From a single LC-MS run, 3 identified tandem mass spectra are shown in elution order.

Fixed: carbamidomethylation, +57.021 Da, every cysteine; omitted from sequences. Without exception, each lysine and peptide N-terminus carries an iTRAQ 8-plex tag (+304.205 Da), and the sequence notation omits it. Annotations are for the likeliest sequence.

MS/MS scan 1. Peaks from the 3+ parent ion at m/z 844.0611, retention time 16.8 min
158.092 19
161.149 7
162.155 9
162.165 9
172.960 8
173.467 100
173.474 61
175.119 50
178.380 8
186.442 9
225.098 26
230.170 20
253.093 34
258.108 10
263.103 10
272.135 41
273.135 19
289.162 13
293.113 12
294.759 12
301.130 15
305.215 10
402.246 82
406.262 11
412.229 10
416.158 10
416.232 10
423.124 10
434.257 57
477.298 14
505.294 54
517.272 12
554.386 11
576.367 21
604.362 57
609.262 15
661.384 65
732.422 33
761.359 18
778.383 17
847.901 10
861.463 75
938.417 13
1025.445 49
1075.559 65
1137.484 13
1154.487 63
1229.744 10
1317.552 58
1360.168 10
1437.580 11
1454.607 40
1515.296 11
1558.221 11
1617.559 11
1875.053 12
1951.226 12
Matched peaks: 175.12 y1 +R, 289.16 y2 +N, 402.25 y3 +I, 517.27 y4 +D, 778.38 y6 +NF, 938.42 y7 +C, 1025.45 y8 +S, 1154.49 y9 +E, 1317.55 y10 +Y, 1454.61 y11 +H, 434.26 b1 +E, 505.29 b2 +A, 604.36 b3 +V, 661.38 b4 +G, 732.42 b5 +A, 861.46 b6 +E, 1075.56 b8 +VD, 158.09 y1-NH3, 272.14 y2-NH3, 761.36 y6-NH3, 1437.58 y11-NH3, 406.26 a1, 477.30 a2, 576.37 a3, 225.10 int(DH-CO), 253.09 int(DH), 258.11 int(GAE), 263.10 int(FD), 273.14 int(HY-CO), 293.11 int(YE), 301.13 int(HY), 416.16 int(DHY), 305.22 tag ion
First choice: EAVGAEVDHYESCNFDINR as its M+1 isotope
Conf.: 0.99
Next best: none in contention

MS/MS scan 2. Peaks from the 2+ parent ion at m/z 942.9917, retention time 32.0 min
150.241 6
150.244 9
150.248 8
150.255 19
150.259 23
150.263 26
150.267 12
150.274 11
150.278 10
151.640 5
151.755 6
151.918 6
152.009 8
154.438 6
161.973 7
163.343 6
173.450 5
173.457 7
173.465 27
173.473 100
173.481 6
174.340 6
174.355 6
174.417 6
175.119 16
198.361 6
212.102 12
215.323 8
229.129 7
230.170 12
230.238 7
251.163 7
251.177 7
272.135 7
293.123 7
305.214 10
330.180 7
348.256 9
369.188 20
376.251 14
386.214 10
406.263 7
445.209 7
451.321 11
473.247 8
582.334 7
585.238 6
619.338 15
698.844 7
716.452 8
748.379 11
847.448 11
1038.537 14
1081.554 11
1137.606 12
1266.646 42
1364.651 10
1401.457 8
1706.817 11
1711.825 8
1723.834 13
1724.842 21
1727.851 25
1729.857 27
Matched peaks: 175.12 y1 +R, 386.21 y3 +PN, 473.25 y4 +S, 1038.54 y9, 1137.61 y10 +V, 1266.65 y11 +E, 376.25 b1 +A, 619.34 b3 +QD, 748.38 b4 +E, 847.45 b5 +V, 1081.55 b7 +FS, 272.14 y2-NH3, 369.19 y3-NH3, 1364.65 y12-NH3, 348.26 a1, 305.21 tag ion
First choice: AQDEVFSLAFSPNR
Conf.: 0.99
Next best: none in contention

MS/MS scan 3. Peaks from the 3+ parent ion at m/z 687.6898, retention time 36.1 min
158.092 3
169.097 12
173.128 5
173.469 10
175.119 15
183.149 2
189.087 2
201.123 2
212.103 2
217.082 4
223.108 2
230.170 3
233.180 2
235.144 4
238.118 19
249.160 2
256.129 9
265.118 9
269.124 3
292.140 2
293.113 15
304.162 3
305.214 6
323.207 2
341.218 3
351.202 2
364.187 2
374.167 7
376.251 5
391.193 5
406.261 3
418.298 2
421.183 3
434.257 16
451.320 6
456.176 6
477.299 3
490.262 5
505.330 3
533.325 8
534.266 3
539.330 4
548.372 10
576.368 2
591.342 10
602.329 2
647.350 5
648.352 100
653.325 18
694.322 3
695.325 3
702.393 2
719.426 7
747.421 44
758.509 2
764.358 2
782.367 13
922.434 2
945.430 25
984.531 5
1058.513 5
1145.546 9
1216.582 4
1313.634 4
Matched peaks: 175.12 y1 +R, 304.16 y2 +E, 391.19 y3 +S, 490.26 y4 +V, 653.33 y5 +Y, 782.37 y6 +E, 945.43 y7 +Y, 1058.51 y8 +I, 1145.55 y9 +S, 1216.58 y10 +A, 1313.63 y11 +P, 434.26 b1 +E, 533.33 b2 +V, 648.35 b3 +D, 747.42 b4 +V, 158.09 y1-NH3, 374.17 y3-NH3, 984.53 b7-H2O, 406.26 a1, 505.33 a2, 719.43 a4, 169.10 int(PA), 173.13 int(SI-CO), 189.09 int(SE-CO), 201.12 int(SI), 217.08 int(SE), 238.12 int(PAS-H2O), 256.13 int(PAS), 265.12 int(YE-CO), 293.11 int(YE), 364.19 int(SIY), 456.18 int(YEY), 305.21 tag ion
First choice: EVDVPASIYEYVSER as its M+1 isotope
Conf.: 0.99
Next best: none in contention

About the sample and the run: Species sampled: Saccharomyces cerevisiae. Digestion: trypsin. Note that fragmentation was by HCD.